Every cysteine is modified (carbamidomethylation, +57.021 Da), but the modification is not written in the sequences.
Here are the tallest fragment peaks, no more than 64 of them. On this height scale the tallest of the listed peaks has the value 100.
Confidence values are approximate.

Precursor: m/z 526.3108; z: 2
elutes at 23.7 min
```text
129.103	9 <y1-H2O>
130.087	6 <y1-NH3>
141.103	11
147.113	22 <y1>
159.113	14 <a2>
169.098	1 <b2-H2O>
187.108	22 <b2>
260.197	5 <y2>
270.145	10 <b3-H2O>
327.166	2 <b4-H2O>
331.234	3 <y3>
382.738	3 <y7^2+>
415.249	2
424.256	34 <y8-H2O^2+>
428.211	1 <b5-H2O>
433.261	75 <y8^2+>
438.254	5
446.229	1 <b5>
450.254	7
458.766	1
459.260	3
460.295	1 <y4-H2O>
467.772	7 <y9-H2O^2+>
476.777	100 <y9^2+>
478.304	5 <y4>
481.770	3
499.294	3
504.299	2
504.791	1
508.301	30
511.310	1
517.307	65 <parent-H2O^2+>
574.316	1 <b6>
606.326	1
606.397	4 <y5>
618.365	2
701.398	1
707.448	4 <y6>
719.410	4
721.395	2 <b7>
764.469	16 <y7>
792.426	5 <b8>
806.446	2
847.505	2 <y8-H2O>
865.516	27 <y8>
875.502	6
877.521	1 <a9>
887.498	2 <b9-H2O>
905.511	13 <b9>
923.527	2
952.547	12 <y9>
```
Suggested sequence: VSTGTKFALK (99%)
Modifications: none
Elemental formula: C48H82N12O14
Mass error: -0.3 ppm
Observed mass: 1050.607 Da
Residues whose order the peaks leave open: none

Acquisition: Conditions of this sample: run type: standard. Fragmentation = HCD. Source: synthetic peptides.